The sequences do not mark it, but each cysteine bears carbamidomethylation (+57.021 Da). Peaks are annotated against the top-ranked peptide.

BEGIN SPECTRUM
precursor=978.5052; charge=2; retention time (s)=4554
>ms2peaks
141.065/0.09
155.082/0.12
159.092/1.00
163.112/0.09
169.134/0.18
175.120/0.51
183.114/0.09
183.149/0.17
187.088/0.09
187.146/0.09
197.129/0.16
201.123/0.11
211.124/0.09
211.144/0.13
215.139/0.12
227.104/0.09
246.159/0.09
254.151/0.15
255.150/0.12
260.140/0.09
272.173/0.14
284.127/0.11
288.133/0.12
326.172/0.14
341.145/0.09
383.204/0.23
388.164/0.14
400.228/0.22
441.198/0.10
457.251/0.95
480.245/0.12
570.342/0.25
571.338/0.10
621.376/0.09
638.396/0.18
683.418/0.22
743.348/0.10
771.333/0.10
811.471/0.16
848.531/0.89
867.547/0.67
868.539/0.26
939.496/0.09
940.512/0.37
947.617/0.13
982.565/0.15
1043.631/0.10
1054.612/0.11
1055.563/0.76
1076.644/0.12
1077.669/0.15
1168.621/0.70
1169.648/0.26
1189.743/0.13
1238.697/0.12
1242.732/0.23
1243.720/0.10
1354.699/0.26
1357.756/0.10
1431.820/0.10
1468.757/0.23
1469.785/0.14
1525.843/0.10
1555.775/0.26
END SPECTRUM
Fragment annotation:
immonium W: 159.092
y_4: 457.251
y_9: 1055.563
y_10: 1168.621
y_1: 175.120
y_8: 940.512
y_13: 1555.775
y_11: 1354.699
y_5: 570.342
y_12: 1468.757
b_3-18: 383.204
y_6: 683.418
y_3: 400.228
b_2-18: 197.129
y_7: 811.471
internal-WSN: 388.164
internal-TW: 288.133
b_2: 215.139
internal-GP: 155.082
b_6-17: 771.333
a_2: 187.146
internal-TW-28: 260.140
Rank 1: ITWSNWIDEQLLGPQR, probability 99%
Modifications: none
Elemental formula: C89H134N24O26
Theoretical neutral mass: 1954.9901 Da
Mass error: +2.9 ppm
Explained intensity: 52%
Bond coverage: 13 of 15
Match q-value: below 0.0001
Observed mass: 1954.996 Da
Residues whose order the peaks leave open: I1-T2, P14-Q15

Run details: The sample material stems from Mycobacterium tuberculosis. Conditions of this sample: material: cells; medium: Middlebrook 7H9 with OADC; extract: whole-cell lysate, in-gel trypsin digest. Cleavage enzyme: trypsin. What were the spectra measured on? Q Exactive.